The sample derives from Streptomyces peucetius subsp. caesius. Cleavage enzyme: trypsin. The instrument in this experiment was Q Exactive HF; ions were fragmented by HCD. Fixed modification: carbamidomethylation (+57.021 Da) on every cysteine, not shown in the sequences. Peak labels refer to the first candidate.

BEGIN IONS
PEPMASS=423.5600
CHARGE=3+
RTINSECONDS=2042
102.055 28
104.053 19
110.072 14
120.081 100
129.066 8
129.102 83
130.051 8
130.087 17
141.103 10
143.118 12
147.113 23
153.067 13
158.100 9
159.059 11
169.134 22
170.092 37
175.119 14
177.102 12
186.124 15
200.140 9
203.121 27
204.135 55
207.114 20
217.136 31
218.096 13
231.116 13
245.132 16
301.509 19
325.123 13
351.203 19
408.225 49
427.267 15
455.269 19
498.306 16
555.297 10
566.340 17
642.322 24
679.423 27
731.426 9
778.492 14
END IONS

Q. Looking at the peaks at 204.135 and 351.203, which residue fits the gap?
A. The gap is 147.068, which matches phenylalanine (F), residue mass 147.068.

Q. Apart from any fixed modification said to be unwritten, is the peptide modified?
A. No, none.

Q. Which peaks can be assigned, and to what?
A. 147.113 = y1 +K, 204.135 = y2 +G, 351.203 = y3 +F, 408.225 = y4 +G, 555.297 = y5 +F, 642.322 = y6 +S, 200.140 = b2 +AK, 427.267 = b5 +VAG, 498.306 = b6 +A, 129.102 = y1-H2O, 130.087 = y1-NH3, 186.124 = y2-H2O, 141.103 = b3-H2O²⁺, 102.055 = Imm-E, 120.081 = Imm-F

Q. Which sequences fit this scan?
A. AKVAGAESFGFGK - near certain

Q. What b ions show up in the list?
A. b2, b5 and b6.

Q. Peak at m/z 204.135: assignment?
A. Peak m/z 204.135 -> y2: the last 2 residues (GK), charge 1+.

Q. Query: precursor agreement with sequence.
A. Error +1.6 ppm vs. calculated m/z 423.5593.